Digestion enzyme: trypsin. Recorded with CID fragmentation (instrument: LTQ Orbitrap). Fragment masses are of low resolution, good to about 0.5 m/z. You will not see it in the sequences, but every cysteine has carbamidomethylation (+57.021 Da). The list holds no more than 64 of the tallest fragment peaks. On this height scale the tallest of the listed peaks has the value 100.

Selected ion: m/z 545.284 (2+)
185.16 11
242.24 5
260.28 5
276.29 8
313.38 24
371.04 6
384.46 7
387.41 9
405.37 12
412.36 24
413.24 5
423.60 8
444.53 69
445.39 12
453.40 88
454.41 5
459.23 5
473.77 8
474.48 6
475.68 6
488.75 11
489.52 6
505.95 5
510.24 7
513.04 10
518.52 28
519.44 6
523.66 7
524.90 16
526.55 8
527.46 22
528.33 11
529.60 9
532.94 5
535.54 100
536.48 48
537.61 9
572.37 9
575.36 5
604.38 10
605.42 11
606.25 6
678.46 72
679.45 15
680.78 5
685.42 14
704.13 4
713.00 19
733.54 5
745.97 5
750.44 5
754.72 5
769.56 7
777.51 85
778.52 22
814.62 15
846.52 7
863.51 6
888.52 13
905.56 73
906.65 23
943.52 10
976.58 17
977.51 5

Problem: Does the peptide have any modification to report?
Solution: Negative.

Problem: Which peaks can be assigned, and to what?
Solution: b2 at 185.16; y2 at 276.29; b3 at 313.38; a4 at 384.46; y3 at 405.37; b4 at 412.36; b4 13C at 413.24; y7-H2O^2 at 444.53; y7^2 at 453.40; y4 at 518.52; y4 13C at 519.44; b5 at 572.37; y5 at 678.46; y5 13C at 679.45; b6 at 685.42; y6 at 777.51; y6 13C at 778.52; b7 at 814.62; y7-NH3 at 888.52; y7 at 905.56; y7 13C at 906.65; b8 at 943.52; y8 at 976.58; y8 13C at 977.51

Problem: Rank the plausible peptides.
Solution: IAQVCLEEK, probability 99%

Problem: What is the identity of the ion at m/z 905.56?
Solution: m/z 905.56 is identified as y7, representing the last 7 residues (QVCLEEK), charge 1+.

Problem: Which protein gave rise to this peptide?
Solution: Protein furry homolog (Fry, E9Q8I9), residues 2178 to 2186.

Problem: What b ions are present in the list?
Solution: b2, b3, b4, b5, b6, b7 and b8.